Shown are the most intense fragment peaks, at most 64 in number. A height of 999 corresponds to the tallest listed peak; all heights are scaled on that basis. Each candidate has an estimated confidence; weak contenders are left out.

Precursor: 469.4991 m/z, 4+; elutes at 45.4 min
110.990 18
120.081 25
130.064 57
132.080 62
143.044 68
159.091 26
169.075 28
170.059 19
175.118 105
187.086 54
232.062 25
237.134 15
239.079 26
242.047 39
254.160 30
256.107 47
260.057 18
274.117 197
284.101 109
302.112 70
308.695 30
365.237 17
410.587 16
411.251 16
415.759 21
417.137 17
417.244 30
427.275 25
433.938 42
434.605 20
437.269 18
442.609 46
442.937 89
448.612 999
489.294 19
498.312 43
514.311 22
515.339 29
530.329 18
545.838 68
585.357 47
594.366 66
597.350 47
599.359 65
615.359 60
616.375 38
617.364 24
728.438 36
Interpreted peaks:
| m/z | ion |
|---|---|
| 175.12 | y1 |
| 515.34 | y4 |
| 308.70 | y5^2 |
| 365.24 | y6^2 |
| 415.76 | y7^2 |
| 489.29 | y8^2 |
| 545.84 | y9^2 |
| 448.61 | y11^3 |
| 302.11 | b2 |
| 417.14 | b3 |
| 427.28 | y3-NH3 |
| 498.31 | y4-NH3 |
| 599.36 | y5-NH3 |
| 284.10 | b2-H2O |
| 274.12 | a2 |
| 254.16 | internal PR |
| 514.31 | internal PRLF |
| 615.36 | internal PRLFT |
| 728.44 | internal PRLFTL |
| 120.08 | imm F |
| 159.09 | imm W |
First choice: DWDDPRLFTLTALRR 0.99
Cleavages seen: 10 of 14 | Protein: Glutamine--tRNA ligase (QARS1, P47897) | Protein positions: 510-524 | Stretches of unproven order: D1-W2, P5-R6, A12-R14

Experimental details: The biological material was derived from Homo sapiens. Digestion protease: trypsin. Acquired with HCD fragmentation.